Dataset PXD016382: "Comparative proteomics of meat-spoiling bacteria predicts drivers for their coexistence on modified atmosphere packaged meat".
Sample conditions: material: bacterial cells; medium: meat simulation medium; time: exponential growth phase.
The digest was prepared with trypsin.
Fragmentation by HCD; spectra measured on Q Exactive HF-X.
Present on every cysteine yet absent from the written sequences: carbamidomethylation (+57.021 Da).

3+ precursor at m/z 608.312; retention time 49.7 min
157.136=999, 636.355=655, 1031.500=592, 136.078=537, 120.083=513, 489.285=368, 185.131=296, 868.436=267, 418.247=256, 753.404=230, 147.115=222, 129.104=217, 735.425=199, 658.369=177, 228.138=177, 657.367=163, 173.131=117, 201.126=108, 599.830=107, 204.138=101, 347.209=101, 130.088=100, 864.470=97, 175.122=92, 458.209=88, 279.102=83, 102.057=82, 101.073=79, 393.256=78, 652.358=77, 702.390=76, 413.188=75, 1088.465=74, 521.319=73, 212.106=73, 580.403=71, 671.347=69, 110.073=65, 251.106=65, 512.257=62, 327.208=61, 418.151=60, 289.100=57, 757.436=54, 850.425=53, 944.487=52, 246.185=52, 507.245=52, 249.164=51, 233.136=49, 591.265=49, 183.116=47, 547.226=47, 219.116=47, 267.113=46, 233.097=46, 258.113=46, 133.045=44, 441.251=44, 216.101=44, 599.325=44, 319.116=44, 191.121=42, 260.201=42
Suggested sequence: INVNTECQEVFAAATR (prob. 0.90)
Elemental formula: C76H123N23O27S
Matched intensity: 31%
Stretches of unproven order: I1-N2, T5-E6, C7-Q8, A14-T15
Fragment ions:
101.07,immonium Q
102.06,immonium E
120.08,immonium F
133.05,immonium C(cam)
175.12,y1
228.14,b2
327.21,b3
347.21,y3
418.25,y4
441.25,b4
489.29,y5
636.36,y6
671.35,b6
735.43,y7
864.47,y8